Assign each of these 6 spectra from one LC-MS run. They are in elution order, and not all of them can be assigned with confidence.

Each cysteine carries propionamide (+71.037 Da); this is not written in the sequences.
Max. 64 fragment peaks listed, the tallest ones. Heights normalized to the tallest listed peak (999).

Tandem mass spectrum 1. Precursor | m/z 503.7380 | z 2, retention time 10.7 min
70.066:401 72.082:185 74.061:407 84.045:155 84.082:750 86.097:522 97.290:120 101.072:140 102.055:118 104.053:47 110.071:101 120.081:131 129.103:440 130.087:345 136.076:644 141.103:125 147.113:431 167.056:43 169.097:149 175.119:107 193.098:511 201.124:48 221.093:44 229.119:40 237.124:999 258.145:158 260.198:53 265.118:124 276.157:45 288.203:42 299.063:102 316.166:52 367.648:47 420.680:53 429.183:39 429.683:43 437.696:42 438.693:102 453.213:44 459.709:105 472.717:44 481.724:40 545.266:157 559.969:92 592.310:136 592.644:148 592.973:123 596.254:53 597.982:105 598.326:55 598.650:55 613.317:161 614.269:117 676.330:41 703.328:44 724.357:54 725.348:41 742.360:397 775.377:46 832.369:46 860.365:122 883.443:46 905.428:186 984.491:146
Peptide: QVSTEEGEK (60%); else other (40%)
Labelled peaks:
70.066 401 unassigned
72.082 185 imm V
74.061 407 imm T
84.045 155 imm E-H2O
84.082 750 imm K-NH3
86.097 522 unassigned
97.290 120 unassigned
101.072 140 a1
102.055 118 imm E
104.053 47 unassigned
110.071 101 unassigned
120.081 131 unassigned
129.103 440 y1-H2O
130.087 345 y1-NH3
136.076 644 unassigned
141.103 125 unassigned
147.113 431 y1
167.056 43 unassigned
169.097 149 unassigned
175.119 107 unassigned
193.098 511 unassigned
201.124 48 unassigned
221.093 44 unassigned
229.119 40 unassigned
237.124 999 unassigned
258.145 158 y2-H2O
260.198 53 unassigned
265.118 124 unassigned
276.157 45 y2
288.203 42 unassigned
299.063 102 unassigned
316.166 52 unassigned
367.648 47 unassigned
420.680 53 unassigned
429.183 39 unassigned
429.683 43 unassigned
437.696 42 unassigned
438.693 102 unassigned
453.213 44 unassigned
459.709 105 unassigned
472.717 44 unassigned
481.724 40 unassigned
545.266 157 b5
559.969 92 unassigned
592.310 136 unassigned
592.644 148 unassigned
592.973 123 unassigned
596.254 53 unassigned
597.982 105 unassigned
598.326 55 unassigned
598.650 55 unassigned
613.317 161 unassigned
614.269 117 unassigned
676.330 41 unassigned
703.328 44 unassigned
724.357 54 unassigned
725.348 41 unassigned
742.360 397 unassigned
775.377 46 unassigned
832.369 46 a8
860.365 122 b8
883.443 46 unassigned
905.428 186 unassigned
984.491 146 unassigned

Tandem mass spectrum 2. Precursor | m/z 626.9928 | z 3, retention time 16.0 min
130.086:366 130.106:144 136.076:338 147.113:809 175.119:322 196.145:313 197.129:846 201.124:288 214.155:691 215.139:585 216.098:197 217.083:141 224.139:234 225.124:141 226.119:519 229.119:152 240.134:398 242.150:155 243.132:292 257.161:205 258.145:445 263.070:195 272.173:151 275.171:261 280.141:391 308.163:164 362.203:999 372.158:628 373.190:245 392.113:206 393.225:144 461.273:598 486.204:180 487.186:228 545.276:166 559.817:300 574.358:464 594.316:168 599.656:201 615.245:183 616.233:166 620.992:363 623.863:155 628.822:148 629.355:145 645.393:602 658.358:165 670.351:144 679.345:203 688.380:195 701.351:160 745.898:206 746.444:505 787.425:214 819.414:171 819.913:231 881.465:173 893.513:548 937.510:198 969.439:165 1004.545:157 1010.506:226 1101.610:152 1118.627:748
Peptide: QLM(+15.99)DEKPQFTALVSQK (99%)
Labelled peaks:
130.086 366 y1-NH3
130.106 144 unassigned
136.076 338 unassigned
147.113 809 y1
175.119 322 unassigned
196.145 313 unassigned
197.129 846 unassigned
201.124 288 unassigned
214.155 691 a2
215.139 585 unassigned
216.098 197 int(SQ)
217.083 141 unassigned
224.139 234 b2-H2O
225.124 141 b2-NH3
226.119 519 int(PQ)
229.119 152 unassigned
240.134 398 unassigned
242.150 155 b2
243.132 292 unassigned
257.161 205 y2-H2O
258.145 445 y2-NH3
263.070 195 int(M(+15.99)D)
272.173 151 unassigned
275.171 261 y2
280.141 391 unassigned
308.163 164 unassigned
362.203 999 y3
372.158 628 b3-NH3
373.190 245 int(PQF)
392.113 206 int(M(+15.99)DE)
393.225 144 unassigned
461.273 598 y4
486.204 180 b4-H2O
487.186 228 b4-NH3
545.276 166 int(PQFTA)
559.817 300 y10++
574.358 464 y5
594.316 168 unassigned
599.656 201 unassigned
615.245 183 b5-H2O
616.233 166 b5-NH3
620.992 363 prec-H2O+++
623.863 155 y11++
628.822 148 unassigned
629.355 145 unassigned
645.393 602 y6
658.358 165 int(PQFTAL)
670.351 144 unassigned
679.345 203 unassigned
688.380 195 y12++
701.351 160 b12-NH3++
745.898 206 y13++
746.444 505 y7
787.425 214 unassigned
819.414 171 y14++
819.913 231 y14++ 13C
881.465 173 unassigned
893.513 548 y8
937.510 198 unassigned
969.439 165 b8-NH3
1004.545 157 y9-NH3
1010.506 226 unassigned
1101.610 152 y10-NH3
1118.627 748 y10

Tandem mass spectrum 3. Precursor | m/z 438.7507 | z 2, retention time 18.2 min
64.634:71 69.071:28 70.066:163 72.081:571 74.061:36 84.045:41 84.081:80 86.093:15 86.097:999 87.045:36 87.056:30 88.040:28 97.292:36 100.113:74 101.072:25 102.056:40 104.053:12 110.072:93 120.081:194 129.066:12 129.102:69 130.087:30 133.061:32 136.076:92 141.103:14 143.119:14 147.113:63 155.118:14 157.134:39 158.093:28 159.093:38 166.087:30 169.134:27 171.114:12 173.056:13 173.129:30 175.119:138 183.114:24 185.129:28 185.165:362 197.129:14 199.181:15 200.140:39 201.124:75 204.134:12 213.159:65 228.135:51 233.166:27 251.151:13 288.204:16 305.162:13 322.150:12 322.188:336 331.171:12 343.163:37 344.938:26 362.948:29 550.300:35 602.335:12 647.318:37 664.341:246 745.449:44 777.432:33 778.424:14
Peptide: VINIDFR (95%)
Labelled peaks:
64.634 71 unassigned
69.071 28 unassigned
70.066 163 unassigned
72.081 571 imm V
74.061 36 unassigned
84.045 41 unassigned
84.081 80 unassigned
86.093 15 unassigned
86.097 999 imm L/I
87.045 36 unassigned
87.056 30 imm N
88.040 28 imm D
97.292 36 unassigned
100.113 74 unassigned
101.072 25 unassigned
102.056 40 unassigned
104.053 12 unassigned
110.072 93 unassigned
120.081 194 imm F
129.066 12 unassigned
129.102 69 unassigned
130.087 30 unassigned
133.061 32 unassigned
136.076 92 unassigned
141.103 14 unassigned
143.119 14 unassigned
147.113 63 unassigned
155.118 14 unassigned
157.134 39 unassigned
158.093 28 y1-NH3
159.093 38 unassigned
166.087 30 unassigned
169.134 27 unassigned
171.114 12 unassigned
173.056 13 unassigned
173.129 30 unassigned
175.119 138 y1
183.114 24 unassigned
185.129 28 unassigned
185.165 362 a2
197.129 14 unassigned
199.181 15 unassigned
200.140 39 int(IN-CO)
201.124 75 unassigned
204.134 12 unassigned
213.159 65 b2
228.135 51 int(IN)
233.166 27 unassigned
251.151 13 unassigned
288.204 16 unassigned
305.162 13 y2-NH3
322.150 12 unassigned
322.188 336 y2
331.171 12 unassigned
343.163 37 int(NID)
344.938 26 unassigned
362.948 29 unassigned
550.300 35 y4
602.335 12 unassigned
647.318 37 y5-NH3
664.341 246 y5
745.449 44 unassigned
777.432 33 y6
778.424 14 unassigned

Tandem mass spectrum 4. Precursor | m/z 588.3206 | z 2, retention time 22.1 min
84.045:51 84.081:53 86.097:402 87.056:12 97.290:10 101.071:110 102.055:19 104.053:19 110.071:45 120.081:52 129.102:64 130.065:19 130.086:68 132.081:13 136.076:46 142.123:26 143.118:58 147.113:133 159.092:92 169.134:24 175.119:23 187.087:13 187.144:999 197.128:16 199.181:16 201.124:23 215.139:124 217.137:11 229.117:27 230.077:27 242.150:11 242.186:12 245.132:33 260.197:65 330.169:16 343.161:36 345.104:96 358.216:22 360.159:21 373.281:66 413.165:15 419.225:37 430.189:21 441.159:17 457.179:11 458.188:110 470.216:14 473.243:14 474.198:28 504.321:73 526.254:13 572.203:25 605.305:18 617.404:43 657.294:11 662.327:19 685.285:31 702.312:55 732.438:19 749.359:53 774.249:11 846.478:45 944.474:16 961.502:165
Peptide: TLVLVSPGDM(+15.99)K (90%)
Labelled peaks:
84.045 51 unassigned
84.081 53 imm K-NH3
86.097 402 imm L/I
87.056 12 unassigned
97.290 10 unassigned
101.071 110 unassigned
102.055 19 unassigned
104.053 19 imm M
110.071 45 unassigned
120.081 52 unassigned
129.102 64 y1-H2O
130.065 19 unassigned
130.086 68 y1-NH3
132.081 13 unassigned
136.076 46 unassigned
142.123 26 unassigned
143.118 58 unassigned
147.113 133 y1
159.092 92 unassigned
169.134 24 unassigned
175.119 23 unassigned
187.087 13 unassigned
187.144 999 a2
197.128 16 b2-H2O
199.181 16 unassigned
201.124 23 unassigned
215.139 124 b2
217.137 11 unassigned
229.117 27 unassigned
230.077 27 unassigned
242.150 11 unassigned
242.186 12 unassigned
245.132 33 unassigned
260.197 65 unassigned
330.169 16 unassigned
343.161 36 unassigned
345.104 96 unassigned
358.216 22 unassigned
360.159 21 unassigned
373.281 66 unassigned
413.165 15 unassigned
419.225 37 unassigned
430.189 21 unassigned
441.159 17 unassigned
457.179 11 unassigned
458.188 110 unassigned
470.216 14 unassigned
473.243 14 unassigned
474.198 28 unassigned
504.321 73 unassigned
526.254 13 unassigned
572.203 25 unassigned
605.305 18 unassigned
617.404 43 unassigned
657.294 11 unassigned
662.327 19 unassigned
685.285 31 unassigned
702.312 55 unassigned
732.438 19 unassigned
749.359 53 y7
774.249 11 unassigned
846.478 45 unassigned
944.474 16 y9-NH3
961.502 165 y9

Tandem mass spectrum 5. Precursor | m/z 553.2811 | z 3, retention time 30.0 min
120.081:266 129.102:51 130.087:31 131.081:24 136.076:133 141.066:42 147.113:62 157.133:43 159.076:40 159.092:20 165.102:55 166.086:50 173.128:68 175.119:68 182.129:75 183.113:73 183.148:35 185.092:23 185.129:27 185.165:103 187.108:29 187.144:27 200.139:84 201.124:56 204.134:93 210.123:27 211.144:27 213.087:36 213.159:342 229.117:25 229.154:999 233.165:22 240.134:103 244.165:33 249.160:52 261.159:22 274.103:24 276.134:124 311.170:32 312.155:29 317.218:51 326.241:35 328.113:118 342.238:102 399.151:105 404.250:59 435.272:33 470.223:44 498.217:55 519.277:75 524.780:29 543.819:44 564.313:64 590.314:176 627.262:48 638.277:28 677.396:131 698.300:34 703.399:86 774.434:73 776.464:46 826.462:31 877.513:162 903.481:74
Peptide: GTVPDDAVEALADSLGK (99%)
Labelled peaks:
120.081 266 unassigned
129.102 51 y1-H2O
130.087 31 y1-NH3
131.081 24 a2
136.076 133 unassigned
141.066 42 b2-H2O
147.113 62 y1
157.133 43 unassigned
159.076 40 b2
159.092 20 unassigned
165.102 55 unassigned
166.086 50 unassigned
173.128 68 unassigned
175.119 68 unassigned
182.129 75 unassigned
183.113 73 unassigned
183.148 35 unassigned
185.092 23 unassigned
185.129 27 unassigned
185.165 103 unassigned
187.108 29 y2-NH3
187.144 27 unassigned
200.139 84 unassigned
201.124 56 unassigned
204.134 93 y2
210.123 27 unassigned
211.144 27 unassigned
213.087 36 unassigned
213.159 342 unassigned
229.117 25 unassigned
229.154 999 unassigned
233.165 22 unassigned
240.134 103 b3-H2O
244.165 33 unassigned
249.160 52 unassigned
261.159 22 unassigned
274.103 24 int(ADS)
276.134 124 unassigned
311.170 32 unassigned
312.155 29 int(VPD)
317.218 51 y3
326.241 35 unassigned
328.113 118 int(PDD)
342.238 102 unassigned
399.151 105 int(PDDA)
404.250 59 y4
435.272 33 unassigned
470.223 44 b5
498.217 55 int(PDDAV)
519.277 75 y5
524.780 29 unassigned
543.819 44 unassigned
564.313 64 unassigned
590.314 176 y6
627.262 48 int(PDDAVE)
638.277 28 b7-H2O
677.396 131 unassigned
698.300 34 unassigned
703.399 86 y7
774.434 73 y8
776.464 46 unassigned
826.462 31 unassigned
877.513 162 unassigned
903.481 74 y9
Apparently also in the isolation window: QVTVLELFR [z=2] - y1 175.119, y3 435.272, y4 564.313, y5 677.396, y6 776.464, y7 877.513

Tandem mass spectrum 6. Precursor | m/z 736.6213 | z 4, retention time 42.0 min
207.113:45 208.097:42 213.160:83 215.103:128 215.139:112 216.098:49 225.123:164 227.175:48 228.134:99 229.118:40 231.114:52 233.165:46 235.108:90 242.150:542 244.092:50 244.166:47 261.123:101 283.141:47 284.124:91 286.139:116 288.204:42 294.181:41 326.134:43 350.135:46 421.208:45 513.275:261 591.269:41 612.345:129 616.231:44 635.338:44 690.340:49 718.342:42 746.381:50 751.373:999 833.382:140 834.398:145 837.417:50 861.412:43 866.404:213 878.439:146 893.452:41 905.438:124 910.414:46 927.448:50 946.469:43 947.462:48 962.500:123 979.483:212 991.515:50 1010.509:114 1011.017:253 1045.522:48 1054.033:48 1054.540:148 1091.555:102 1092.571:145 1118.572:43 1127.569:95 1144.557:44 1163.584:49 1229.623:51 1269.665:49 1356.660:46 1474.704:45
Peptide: IQVDAYFSPIHSQLDHLLDPSSFTGR (90%)
Labelled peaks:
207.113 45 int(AY-CO)
208.097 42 unassigned
213.160 83 unassigned
215.103 128 int(VD)
215.139 112 unassigned
216.098 49 int(SQ)
225.123 164 b2-NH3
227.175 48 int(LL)
228.134 99 int(QV)
229.118 40 int(LD)
231.114 52 unassigned
233.165 46 unassigned
235.108 90 int(AY)
242.150 542 b2
244.092 50 unassigned
244.166 47 unassigned
261.123 101 unassigned
283.141 47 unassigned
284.124 91 unassigned
286.139 116 int(VDA)
288.204 42 unassigned
294.181 41 unassigned
326.134 43 unassigned
350.135 46 int(DAY)
421.208 45 unassigned
513.275 261 unassigned
591.269 41 unassigned
612.345 129 unassigned
616.231 44 unassigned
635.338 44 unassigned
690.340 49 b6
718.342 42 unassigned
746.381 50 unassigned
751.373 999 y7
833.382 140 unassigned
834.398 145 unassigned
837.417 50 b7
861.412 43 unassigned
866.404 213 y8
878.439 146 unassigned
893.452 41 unassigned
905.438 124 y16++
910.414 46 unassigned
927.448 50 unassigned
946.469 43 unassigned
947.462 48 unassigned
962.500 123 unassigned
979.483 212 y9
991.515 50 unassigned
1010.509 114 y18++
1011.017 253 y18++ 13C
1045.522 48 y19-NH3++
1054.033 48 y19++
1054.540 148 unassigned
1091.555 102 unassigned
1092.571 145 y10
1118.572 43 y20-H2O++
1127.569 95 y20++
1144.557 44 unassigned
1163.584 49 unassigned
1229.623 51 y11
1269.665 49 unassigned
1356.660 46 b24++
1474.704 45 unassigned

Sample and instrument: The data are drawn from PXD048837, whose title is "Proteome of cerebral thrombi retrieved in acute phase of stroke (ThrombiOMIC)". The sample was sourced from Homo sapiens. Experimental condition: material: cerebral thrombus; clinical group: acute ischemic stroke with large vessel occlusion; treatment: mechanical thrombectomy; extract: gel portion 130-40 kDa, in-gel tryptic digest. Enzymatic digestion was performed using trypsin. Instrument: Q Exactive, HCD.